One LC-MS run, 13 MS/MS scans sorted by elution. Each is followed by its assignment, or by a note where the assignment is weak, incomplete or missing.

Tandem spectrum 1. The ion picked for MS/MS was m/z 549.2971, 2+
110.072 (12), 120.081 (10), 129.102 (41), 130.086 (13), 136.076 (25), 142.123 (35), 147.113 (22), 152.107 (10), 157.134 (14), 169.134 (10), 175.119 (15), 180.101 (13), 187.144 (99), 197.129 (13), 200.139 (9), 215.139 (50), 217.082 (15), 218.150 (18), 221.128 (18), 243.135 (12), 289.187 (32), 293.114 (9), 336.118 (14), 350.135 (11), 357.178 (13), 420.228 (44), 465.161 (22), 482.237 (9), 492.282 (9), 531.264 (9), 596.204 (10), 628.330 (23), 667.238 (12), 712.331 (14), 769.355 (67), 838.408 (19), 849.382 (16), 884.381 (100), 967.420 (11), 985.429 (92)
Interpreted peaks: 147.113 [y1 +K], 628.330 [y6], 243.135 [b2 +IE], 357.178 [b3 +N], 129.102 [y1-18], 130.086 [y1-17], 215.139 [a2]
Best match: IENIPGETPK, 65%
Precursor neutral mass: 1096.580 Da
Probably co-isolated: ITDGYEMAAK (2+), giving 218.150 [y2], 289.187 [y3], 420.228 [y4], 712.331 [y6], 769.355 [y7], 884.381 [y8], 985.429 [y9]

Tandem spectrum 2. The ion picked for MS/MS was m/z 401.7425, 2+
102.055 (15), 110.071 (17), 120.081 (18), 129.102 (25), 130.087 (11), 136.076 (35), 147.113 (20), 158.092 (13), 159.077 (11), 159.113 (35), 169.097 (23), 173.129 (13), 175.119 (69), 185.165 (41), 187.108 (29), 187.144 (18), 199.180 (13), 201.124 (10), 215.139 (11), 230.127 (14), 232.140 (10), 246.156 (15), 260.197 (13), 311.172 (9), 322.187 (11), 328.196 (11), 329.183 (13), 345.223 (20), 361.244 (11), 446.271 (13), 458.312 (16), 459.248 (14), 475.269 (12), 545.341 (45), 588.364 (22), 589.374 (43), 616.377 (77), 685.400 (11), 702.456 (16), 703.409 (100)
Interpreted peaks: 175.119 [y1 +R], 232.140 [y2 +G], 345.223 [y3 +L], 458.312 [y4 +L], 545.341 [y5 +S], 616.377 [y6 +A], 703.409 [y7 +S], 187.108 [b2 +VS], 158.092 [y1-17], 328.196 [y3-17], 685.400 [y7-18], 169.097 [b2-18], 159.113 [a2], 159.077 [internal SA], 173.129 [internal SL-28], 201.124 [internal SL]
Best match: VSASLLGR, 99%
Calculated mass: 801.4709 Da
Intensity explained: 53%
Protein match: Uncharacterized protein (DPMN_130190, A0A9D4H4Q6)
Residues: 242-249
Precursor neutral mass: 801.470 Da
Residues whose order the peaks leave open: none

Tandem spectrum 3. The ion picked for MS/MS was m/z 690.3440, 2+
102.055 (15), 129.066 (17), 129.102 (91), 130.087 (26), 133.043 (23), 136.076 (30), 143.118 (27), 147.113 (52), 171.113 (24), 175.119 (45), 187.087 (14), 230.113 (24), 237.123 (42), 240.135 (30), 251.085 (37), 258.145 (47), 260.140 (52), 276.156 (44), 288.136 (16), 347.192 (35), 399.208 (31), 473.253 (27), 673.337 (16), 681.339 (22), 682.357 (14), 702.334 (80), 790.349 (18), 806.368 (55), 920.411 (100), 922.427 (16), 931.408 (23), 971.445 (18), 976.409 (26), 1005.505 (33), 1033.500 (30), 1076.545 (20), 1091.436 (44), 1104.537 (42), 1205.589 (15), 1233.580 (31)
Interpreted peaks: 147.113 [y1 +K], 276.156 [y2 +E], 347.192 [y3 +A], 920.411 [b9], 1033.500 [b10 +I], 1104.537 [b11 +A], 1233.580 [b12 +E], 129.102 [y1-18], 130.087 [y1-17], 258.145 [y2-18], 1005.505 [a10], 1076.545 [a11], 1205.589 [a12], 681.339 [precursor-18^2+], 102.055 [immonium E], 133.043 [immonium C(cam)]
Best match: KISC[Carbamidomethyl]GGTESIAEK, 85%
Calculated mass: 1378.6762 Da
Intensity explained: 46%
Protein match: Uncharacterized protein (DPMN_133806, A0A9D4G0U6)
Residues: 21-33
Precursor neutral mass: 1378.673 Da
Residues whose order the peaks leave open: K1-S9

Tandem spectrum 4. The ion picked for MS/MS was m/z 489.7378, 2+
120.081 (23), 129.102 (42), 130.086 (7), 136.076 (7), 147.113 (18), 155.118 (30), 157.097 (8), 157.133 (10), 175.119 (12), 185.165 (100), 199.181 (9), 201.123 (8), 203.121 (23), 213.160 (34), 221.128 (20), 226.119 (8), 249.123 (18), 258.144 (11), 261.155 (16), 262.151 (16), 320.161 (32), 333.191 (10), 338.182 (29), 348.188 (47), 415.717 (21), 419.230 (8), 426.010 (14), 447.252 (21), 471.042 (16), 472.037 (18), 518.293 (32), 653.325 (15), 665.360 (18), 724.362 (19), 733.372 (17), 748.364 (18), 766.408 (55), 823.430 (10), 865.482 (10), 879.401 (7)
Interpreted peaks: 147.113 [y1 +K], 333.191 [y2 +W], 748.364 [y6], 879.401 [y7 +M], 129.102 [y1-18], 130.086 [y1-17], 203.121 [a2]
Best match: VMDSVNWK, 85%
Calculated mass: 977.4641 Da
Intensity explained: 15%
Precursor neutral mass: 977.461 Da
Residues whose order the peaks leave open: D3-N6

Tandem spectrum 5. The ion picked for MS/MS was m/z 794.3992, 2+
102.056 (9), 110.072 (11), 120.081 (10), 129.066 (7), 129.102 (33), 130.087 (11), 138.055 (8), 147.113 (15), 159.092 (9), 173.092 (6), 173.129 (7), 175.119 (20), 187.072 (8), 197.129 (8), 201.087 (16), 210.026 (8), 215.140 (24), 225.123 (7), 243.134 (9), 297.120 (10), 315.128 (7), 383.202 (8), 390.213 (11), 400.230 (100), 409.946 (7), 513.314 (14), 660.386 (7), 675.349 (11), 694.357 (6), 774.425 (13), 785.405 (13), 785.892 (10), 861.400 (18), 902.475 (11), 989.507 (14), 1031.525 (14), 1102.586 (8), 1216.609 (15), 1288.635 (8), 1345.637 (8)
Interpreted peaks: 175.119 [y1 +R], 400.230 [y3 +PQ], 513.314 [y4 +I], 660.386 [y5 +F], 774.425 [y6 +N], 902.475 [y7 +Q], 1031.525 [y8 +E], 1216.609 [y10 +GQ], 1345.637 [y11 +E], 243.134 [b2 +EI], 383.202 [y3-17], 225.123 [b2-18], 102.056 [a1], 215.140 [a2], 187.072 [internal EG], 297.120 [internal EGQ-18], 315.128 [internal EGQ], 120.081 [immonium F]
Best match: EIEGQEQNFIPQR, 90%
Calculated mass: 1586.7689 Da
Intensity explained: 55%
Protein match: Peroxisomal targeting signal 1 receptor (DPMN_101093, A0A9D4LIG9)
Residues: 17-29
Precursor neutral mass: 1586.784 Da
Residues whose order the peaks leave open: E1-I2, G4-Q5, P11-Q12

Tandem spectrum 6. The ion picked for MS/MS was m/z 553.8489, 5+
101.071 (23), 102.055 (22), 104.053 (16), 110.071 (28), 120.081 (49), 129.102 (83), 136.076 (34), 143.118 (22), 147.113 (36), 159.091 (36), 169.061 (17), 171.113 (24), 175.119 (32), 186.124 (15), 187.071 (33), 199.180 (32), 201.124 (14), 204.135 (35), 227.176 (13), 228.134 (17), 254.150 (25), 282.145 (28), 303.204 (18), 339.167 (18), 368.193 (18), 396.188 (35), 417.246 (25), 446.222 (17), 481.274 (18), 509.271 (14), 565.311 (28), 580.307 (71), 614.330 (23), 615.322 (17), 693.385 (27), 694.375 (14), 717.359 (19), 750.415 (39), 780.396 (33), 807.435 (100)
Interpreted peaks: 175.119 [y1 +R], 565.311 [y4 +DFK], 780.396 [y6 +SQ], 446.222 [y7-17^2+], 101.071 [immonium Q], 102.055 [immonium E], 104.053 [immonium M], 110.071 [immonium H], 120.081 [immonium F], 159.091 [immonium W]
Best match: C[Carbamidomethyl]EIHEDWAEGKEEMLQSQDFKR, 40%
Precursor neutral mass: 2764.208 Da
Probably co-isolated: EGLGGIYNVGK (2+), giving 147.113 [y1], 187.071 [b2], 204.135 [y2], 303.204 [y3], 417.246 [y4], 580.307 [y5], 750.415 [y7], 807.435 [y8]

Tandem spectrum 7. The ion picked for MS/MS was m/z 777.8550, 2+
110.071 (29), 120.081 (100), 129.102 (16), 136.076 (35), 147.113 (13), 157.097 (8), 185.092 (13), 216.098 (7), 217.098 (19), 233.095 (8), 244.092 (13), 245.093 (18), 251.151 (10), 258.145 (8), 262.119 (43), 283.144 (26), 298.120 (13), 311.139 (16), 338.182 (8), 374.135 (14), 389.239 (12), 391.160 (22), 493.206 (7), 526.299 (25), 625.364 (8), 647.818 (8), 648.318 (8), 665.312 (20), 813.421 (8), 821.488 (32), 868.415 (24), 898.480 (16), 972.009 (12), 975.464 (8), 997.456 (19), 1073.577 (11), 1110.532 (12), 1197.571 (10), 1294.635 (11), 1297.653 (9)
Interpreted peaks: 338.182 [y2 +YR], 868.415 [y7], 997.456 [y8 +E], 1110.532 [y9 +L], 374.135 [b3 +M[Oxidation]EP], 136.076 [immonium Y]
Best match: M[Oxidation]EPALESTVNEYR, 75%; MEP[Oxidation]ALESTVNEYR, 5%
The doubt is over which residue is modified.
Precursor neutral mass: 1553.695 Da
Probably co-isolated: FNEFGLNTLSHHDPVVHLEK (3+), giving 147.113 [y1], 262.119 [b2], 389.239 [y3], 391.160 [b3], 526.299 [y4], 625.364 [y5], 821.488 [y7], 1073.577 [y9]

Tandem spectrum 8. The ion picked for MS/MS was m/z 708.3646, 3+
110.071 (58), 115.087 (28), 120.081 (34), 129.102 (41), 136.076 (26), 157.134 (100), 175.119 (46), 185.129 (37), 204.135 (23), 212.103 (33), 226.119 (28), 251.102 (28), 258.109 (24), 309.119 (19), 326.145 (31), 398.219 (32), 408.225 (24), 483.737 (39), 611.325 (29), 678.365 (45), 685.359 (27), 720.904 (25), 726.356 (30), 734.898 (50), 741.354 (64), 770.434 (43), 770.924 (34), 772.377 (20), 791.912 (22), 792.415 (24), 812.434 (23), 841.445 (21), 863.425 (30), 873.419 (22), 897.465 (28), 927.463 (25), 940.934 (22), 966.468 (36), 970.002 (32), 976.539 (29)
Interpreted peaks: nothing assigned
Best match: no reliable match
Precursor neutral mass: 2122.072 Da

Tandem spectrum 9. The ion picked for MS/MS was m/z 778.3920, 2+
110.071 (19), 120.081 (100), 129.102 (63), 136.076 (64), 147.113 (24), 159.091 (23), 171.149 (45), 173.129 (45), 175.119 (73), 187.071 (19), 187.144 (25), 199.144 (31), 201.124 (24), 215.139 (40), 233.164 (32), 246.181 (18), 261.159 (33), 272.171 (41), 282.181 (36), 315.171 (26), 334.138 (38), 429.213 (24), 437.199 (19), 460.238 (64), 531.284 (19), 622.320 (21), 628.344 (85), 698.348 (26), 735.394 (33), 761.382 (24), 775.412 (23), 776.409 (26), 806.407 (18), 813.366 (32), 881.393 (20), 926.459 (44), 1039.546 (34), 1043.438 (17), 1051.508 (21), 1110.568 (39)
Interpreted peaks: nothing assigned
Best match: not identified
Precursor neutral mass: 1554.769 Da

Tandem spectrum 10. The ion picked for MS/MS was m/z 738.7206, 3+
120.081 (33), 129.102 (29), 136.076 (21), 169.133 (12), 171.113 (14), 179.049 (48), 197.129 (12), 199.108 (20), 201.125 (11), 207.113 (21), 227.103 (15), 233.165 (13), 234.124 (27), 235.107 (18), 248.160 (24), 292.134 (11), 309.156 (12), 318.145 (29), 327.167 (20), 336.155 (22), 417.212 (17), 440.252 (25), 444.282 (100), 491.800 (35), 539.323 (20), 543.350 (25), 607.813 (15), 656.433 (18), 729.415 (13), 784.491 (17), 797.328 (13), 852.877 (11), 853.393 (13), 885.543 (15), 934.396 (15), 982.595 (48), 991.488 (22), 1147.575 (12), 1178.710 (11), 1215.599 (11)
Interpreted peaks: nothing assigned
Best match: no confident match
Precursor neutral mass: 2213.140 Da

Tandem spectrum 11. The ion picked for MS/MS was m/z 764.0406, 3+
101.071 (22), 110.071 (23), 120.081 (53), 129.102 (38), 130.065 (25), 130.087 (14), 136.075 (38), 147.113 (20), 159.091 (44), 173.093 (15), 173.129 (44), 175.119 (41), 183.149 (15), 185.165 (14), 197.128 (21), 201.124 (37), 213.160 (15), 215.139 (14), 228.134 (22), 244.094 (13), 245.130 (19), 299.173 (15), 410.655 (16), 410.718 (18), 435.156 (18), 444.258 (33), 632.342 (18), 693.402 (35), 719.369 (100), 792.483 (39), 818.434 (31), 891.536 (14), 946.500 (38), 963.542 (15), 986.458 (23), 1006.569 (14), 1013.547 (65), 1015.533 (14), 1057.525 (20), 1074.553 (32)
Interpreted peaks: 175.119 [y1 +R], 444.258 [y4 +PAT], 632.342 [y6 +ST], 719.369 [y7 +S], 818.434 [y8 +V], 946.500 [y9 +Q], 1074.553 [y10 +Q], 1057.525 [y10-17], 299.173 [internal GQL], 101.071 [immonium Q], 159.091 [immonium W]
Best match: EWTESGQLWVQQVSSTPATR, 90%
Calculated mass: 2289.1026 Da
Intensity explained: 36%
Protein match: 33 kDa inner dynein arm light chain, axonemal (DPMN_072031, A0A9D3Z8W8)
Residues: 76-95
Precursor neutral mass: 2289.100 Da
Residues whose order the peaks leave open: E1-V10, S15-T16, P17-T19

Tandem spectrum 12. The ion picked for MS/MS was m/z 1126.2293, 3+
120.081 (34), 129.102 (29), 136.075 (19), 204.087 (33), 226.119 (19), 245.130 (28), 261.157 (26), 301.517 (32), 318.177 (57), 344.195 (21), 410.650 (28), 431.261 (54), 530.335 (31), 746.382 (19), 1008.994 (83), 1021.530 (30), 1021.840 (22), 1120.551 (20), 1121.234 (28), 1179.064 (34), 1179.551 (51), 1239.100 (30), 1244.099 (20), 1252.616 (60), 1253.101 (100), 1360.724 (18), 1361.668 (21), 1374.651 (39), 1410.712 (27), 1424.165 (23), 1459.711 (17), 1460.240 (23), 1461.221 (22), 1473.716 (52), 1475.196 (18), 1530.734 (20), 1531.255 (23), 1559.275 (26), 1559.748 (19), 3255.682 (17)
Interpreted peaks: 261.157 [y2 +NK], 318.177 [y3 +G], 431.261 [y4 +I], 530.335 [y5 +V], 1360.724 [y12], 1531.255 [y26^2+], 1008.994 [b17^2+], 1179.064 [b20^2+ +PEN], 1252.616 [b21^2+ +F], 1374.651 [b23^2+ +PF], 1424.165 [b24^2+ +V], 1473.716 [b25^2+ +V], 129.102 [y1-18], 1244.099 [b21-17^2+], 1120.551 [precursor-17^3+], 245.130 [internal FP], 344.195 [internal PFV], 120.081 [immonium F]
Best match: SLDSWRDEFLIQASPRDPENFPFVVIGNK, 90%
Calculated mass: 3375.6888 Da
Intensity explained: 51%
Protein match: Ras-related protein Rab-7a (DPMN_118695, A0A9D4GKL0)
Residues: 98-126
Precursor neutral mass: 3375.666 Da
Residues whose order the peaks leave open: S1-D3, S4-D17, P18-N20, P22-F23, N28-K29

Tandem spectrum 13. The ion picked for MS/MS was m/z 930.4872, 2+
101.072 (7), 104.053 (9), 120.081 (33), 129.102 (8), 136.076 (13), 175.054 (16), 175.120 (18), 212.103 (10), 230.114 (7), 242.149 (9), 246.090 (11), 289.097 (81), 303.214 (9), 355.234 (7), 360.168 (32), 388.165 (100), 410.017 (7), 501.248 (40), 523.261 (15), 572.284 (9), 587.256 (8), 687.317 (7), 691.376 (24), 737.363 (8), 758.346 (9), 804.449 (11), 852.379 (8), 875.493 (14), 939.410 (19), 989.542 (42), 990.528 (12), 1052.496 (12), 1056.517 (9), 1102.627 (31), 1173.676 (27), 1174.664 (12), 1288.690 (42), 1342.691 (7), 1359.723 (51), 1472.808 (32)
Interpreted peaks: 175.120 [y1 +R], 1359.723 [y11], 1472.808 [y12 +L], 289.097 [b3 +GAC[Carbamidomethyl]], 388.165 [b4 +V], 501.248 [b5 +L], 737.363 [b7 +HV], 1342.691 [y11-17], 101.072 [a2], 360.168 [a4], 212.103 [internal AAS-18], 230.114 [internal AAS], 136.076 [immonium Y]
Best match: GAC[Carbamidomethyl]VLHVRWLAASYTR, 80%
Precursor neutral mass: 1858.960 Da

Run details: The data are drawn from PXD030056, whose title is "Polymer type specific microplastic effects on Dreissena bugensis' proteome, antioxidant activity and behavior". Source organism: Dreissena rostriformis bugensis. Experimental condition: material: digestive gland. For digestion, trypsin was used. Spectra were acquired on Q Exactive HF-X.